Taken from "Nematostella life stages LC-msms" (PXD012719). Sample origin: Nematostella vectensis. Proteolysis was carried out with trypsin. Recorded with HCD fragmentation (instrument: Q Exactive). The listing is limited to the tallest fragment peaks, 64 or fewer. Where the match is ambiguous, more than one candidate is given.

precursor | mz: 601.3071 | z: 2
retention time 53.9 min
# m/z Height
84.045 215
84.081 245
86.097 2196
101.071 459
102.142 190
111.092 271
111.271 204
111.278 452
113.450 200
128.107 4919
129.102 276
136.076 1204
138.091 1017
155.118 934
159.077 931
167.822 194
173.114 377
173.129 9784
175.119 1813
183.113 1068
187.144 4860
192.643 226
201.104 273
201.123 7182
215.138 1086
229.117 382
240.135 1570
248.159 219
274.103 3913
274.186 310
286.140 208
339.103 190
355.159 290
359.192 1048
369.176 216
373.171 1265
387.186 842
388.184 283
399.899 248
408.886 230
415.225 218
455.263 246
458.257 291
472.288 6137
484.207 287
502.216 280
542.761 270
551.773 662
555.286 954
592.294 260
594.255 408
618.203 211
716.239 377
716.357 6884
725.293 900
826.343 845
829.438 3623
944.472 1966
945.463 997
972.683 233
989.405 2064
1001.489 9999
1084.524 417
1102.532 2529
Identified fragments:
- y1 +R, 175.12
- y2 +V, 274.19
- y4 +PT, 472.29
- y6 +DE, 716.36
- y7 +L, 829.44
- y7^2+, 415.23
- y8 +D, 944.47
- y9 +G, 1001.49
- y10 +T, 1102.53
- y10^2+, 551.77
- b2 +VT, 201.12
- b4 +GD, 373.17
- y4-NH3, 455.26
- y10-H2O, 1084.52
- b2-H2O, 183.11
- b3-H2O, 240.14
- b4-H2O, 355.16
- a2, 173.13
- internal TG, 159.08
- internal DL, 229.12
- internal TGD, 274.10
- internal GDL, 286.14
- internal TGDL, 387.19
- imm. E-H2O, 84.05
- imm. L/I, 86.10
Best match: VTGDLDEPTVR - 99%
Formula: C50H84N14O20
Theoretical neutral mass: 1200.5986 Da
Mass error: +0.8 ppm
Intensity explained: 70%
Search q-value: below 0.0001
Protein match: Peptidase metallopeptidase domain-containing protein (NEMVEDRAFT_v1g164094, A7RY78)
Protein's organism: Nematostella vectensis
Measured neutral mass: 1200.600 Da